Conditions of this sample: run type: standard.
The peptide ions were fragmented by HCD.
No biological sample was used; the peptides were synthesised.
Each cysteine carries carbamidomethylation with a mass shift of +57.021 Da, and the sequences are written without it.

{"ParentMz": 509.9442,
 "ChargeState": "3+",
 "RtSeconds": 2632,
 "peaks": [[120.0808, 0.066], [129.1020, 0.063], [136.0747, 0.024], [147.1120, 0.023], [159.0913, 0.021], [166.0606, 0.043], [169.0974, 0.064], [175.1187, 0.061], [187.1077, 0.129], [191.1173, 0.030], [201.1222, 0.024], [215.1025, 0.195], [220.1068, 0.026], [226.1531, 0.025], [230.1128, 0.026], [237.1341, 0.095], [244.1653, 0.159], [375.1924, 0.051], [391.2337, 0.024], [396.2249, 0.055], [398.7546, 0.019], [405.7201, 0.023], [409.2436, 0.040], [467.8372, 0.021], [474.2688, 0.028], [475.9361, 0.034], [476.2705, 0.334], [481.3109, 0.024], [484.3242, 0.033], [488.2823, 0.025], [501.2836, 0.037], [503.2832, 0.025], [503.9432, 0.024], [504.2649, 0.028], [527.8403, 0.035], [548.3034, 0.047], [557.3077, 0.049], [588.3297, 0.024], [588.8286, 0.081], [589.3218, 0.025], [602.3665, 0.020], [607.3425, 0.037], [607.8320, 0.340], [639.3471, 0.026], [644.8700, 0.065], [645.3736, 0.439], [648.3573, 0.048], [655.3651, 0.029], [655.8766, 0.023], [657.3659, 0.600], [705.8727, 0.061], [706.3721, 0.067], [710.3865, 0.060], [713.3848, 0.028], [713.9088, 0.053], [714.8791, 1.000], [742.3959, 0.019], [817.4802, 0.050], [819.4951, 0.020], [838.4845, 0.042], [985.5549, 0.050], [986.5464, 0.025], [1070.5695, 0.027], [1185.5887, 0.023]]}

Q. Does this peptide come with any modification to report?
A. No modification to report.

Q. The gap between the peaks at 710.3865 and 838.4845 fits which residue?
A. Between the peaks lies a gap of 128.0980, matching lysine (K), for which the residue mass is 128.0950.

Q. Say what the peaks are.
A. F immonium 120.08, y1-H2O 129.10, y1 147.11, a2 187.11, VT internal 201.12, b2 215.10, y2-H2O 226.15, TQ internal 230.11, y2 244.17, y3 391.23, precursor-H2O(3+) 503.94, precursor-NH3(3+) 504.26, y9-H2O(2+) 548.30, y9(2+) 557.31, y10(2+) 607.83, y5 639.35, y11-H2O(2+) 648.36, y11(2+) 657.37, y12-H2O(2+) 705.87, y12-NH3(2+) 706.37, y6 710.39, y12(2+) 714.88, y7 838.48, y8 985.55

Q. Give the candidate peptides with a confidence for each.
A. VDVTQFKATFFPK (99%)